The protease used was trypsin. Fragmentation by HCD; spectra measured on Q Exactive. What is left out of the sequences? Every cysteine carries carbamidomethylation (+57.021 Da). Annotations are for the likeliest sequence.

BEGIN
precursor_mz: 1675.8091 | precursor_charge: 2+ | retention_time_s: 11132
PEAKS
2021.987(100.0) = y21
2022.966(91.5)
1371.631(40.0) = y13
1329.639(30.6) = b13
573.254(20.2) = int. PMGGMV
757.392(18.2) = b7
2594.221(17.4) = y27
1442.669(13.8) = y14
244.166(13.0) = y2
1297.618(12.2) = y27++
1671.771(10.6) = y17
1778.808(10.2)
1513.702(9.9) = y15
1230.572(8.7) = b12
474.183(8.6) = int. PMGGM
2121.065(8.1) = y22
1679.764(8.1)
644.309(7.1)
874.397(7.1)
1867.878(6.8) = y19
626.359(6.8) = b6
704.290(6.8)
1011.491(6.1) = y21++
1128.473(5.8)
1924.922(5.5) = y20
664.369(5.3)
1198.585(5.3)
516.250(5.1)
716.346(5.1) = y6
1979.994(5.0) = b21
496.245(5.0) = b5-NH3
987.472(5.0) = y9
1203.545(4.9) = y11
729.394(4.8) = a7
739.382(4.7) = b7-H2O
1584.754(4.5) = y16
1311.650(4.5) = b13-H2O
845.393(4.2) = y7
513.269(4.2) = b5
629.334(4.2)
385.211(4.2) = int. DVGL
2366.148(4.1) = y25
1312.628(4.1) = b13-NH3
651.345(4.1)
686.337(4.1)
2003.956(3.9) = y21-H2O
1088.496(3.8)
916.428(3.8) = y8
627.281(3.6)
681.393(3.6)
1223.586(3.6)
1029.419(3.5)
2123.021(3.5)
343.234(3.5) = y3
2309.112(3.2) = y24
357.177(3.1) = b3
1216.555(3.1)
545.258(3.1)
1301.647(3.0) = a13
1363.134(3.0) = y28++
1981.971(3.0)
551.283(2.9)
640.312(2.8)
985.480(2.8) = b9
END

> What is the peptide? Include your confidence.
* IQDVGLMPMGGMVPGPVSAAAPASEAAEEEDVPK, confident, 99%

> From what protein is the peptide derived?
Large ribosomal subunit protein bL12m (Mrpl12, Q9DB15), residues 93 to 126.